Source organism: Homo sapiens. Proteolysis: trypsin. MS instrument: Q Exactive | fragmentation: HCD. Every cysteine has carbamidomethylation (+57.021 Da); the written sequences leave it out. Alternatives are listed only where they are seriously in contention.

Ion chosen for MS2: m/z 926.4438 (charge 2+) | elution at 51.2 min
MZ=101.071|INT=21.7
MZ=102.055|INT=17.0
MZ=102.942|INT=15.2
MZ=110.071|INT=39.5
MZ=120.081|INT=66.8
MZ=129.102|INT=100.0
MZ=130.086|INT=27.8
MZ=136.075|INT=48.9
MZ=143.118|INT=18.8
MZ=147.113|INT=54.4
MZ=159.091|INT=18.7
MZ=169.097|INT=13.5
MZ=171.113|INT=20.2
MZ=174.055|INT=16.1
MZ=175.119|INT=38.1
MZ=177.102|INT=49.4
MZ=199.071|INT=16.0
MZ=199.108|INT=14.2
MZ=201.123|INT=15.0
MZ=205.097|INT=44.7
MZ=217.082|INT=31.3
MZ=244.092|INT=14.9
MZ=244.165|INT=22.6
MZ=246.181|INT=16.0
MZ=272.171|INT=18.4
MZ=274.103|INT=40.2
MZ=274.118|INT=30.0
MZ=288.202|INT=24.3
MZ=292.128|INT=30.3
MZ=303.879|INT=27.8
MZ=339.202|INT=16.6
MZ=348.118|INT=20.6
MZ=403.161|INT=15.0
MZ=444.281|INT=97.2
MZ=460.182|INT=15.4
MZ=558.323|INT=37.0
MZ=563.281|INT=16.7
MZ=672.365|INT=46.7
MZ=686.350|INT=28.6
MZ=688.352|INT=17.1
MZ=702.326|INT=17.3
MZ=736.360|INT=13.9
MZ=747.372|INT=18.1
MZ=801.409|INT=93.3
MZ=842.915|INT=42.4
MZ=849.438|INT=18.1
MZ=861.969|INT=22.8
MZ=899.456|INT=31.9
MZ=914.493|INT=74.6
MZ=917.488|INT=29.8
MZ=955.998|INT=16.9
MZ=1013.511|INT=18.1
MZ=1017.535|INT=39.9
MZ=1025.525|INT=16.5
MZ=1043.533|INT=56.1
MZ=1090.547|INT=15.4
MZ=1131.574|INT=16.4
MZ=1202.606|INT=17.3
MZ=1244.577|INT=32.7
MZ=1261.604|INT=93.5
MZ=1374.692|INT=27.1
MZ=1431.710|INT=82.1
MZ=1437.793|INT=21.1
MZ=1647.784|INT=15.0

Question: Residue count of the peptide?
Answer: Residue count: 16.

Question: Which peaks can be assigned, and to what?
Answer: {"129.102": "y1-H2O", "444.281": "y4", "1261.604": "y10", "801.409": "y7", "1431.710": "y12", "914.493": "y8", "120.081": "F immonium", "1043.533": "y9", "147.113": "y1", "177.102": "a2", "672.365": "y6", "205.097": "b2", "274.103": "int(SEG)", "558.323": "y5", "1244.577": "y10-NH3", "217.082": "int(SE)", "292.128": "b3", "274.118": "b3-H2O", "130.086": "y1-NH3", "1374.692": "y11", "348.118": "int(W(+31.99)E)", "171.113": "int(GL)", "143.118": "int(GL-CO)", "159.091": "W immonium", "102.055": "E immonium", "1025.525": "y9-H2O", "199.071": "int(SE-H2O)", "246.181": "y2", "460.182": "b5-H2O", "403.161": "b4-H2O", "1647.784": "y14", "201.123": "int(TV)", "244.092": "int(EN)", "199.108": "int(PT)"}

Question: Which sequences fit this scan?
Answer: GFSEGLW(+31.99)EIENNPTVK
Reliability: 0.90

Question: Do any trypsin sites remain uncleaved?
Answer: It has none.